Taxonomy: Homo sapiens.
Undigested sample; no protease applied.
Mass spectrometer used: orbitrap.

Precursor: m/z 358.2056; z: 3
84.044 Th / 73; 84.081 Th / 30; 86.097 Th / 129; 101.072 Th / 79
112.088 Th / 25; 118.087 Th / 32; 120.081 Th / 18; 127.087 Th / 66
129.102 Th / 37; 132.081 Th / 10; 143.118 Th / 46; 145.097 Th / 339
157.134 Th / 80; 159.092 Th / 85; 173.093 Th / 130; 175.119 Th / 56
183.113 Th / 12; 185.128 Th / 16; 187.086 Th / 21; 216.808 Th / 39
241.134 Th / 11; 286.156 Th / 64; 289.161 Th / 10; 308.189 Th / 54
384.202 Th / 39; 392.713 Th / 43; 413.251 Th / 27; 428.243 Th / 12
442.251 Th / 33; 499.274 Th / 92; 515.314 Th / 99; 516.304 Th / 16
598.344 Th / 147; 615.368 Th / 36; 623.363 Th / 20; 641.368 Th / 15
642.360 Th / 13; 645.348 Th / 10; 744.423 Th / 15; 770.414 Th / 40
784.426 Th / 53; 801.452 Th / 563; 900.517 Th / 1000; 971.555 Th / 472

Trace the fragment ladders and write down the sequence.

For precursor m/z 358.2056 and charge 3+: neutral mass 1071.595 Da.

y series, C-terminal residue first, counted from water plus a proton (19.018):
y1 175.119: +156.101 = R
y2 289.161: +114.042 = N
y4 516.304: +227.143 = a gap (could be A + R, or L/I + N, or Q + V, in either order)
y5 615.368: +99.064 = V
y6 801.452: +186.084 = W
y7 900.517: +99.065 = V
y8 971.555: +71.038 = A
The gap from the last y ion to the whole peptide (MH+) is 101.05, which corresponds to T

Together the steps give TAVWV{227.143}NR, with each open stretch written as its mass.

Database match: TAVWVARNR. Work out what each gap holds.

227.143 Da is AR, whose residues add up to 227.138.
Total: 1071.594 Da calculated, 1071.595 Da from the precursor.

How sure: 99%
Peak labels: [(112.088, "R-NH3 immonium"), (145.097, "a2"), (159.092, "W immonium"), (173.093, "b2"), (175.119, "y1"), (286.156, "internal VW"), (289.161, "y2"), (308.189, "y5++"), (392.713, "y6-NH3++"), (442.251, "y7-NH3++"), (499.274, "y4-NH3"), (516.304, "y4"), (598.344, "y5-NH3"), (615.368, "y5"), (784.426, "y6-NH3"), (801.452, "y6"), (900.517, "y7"), (971.555, "y8")]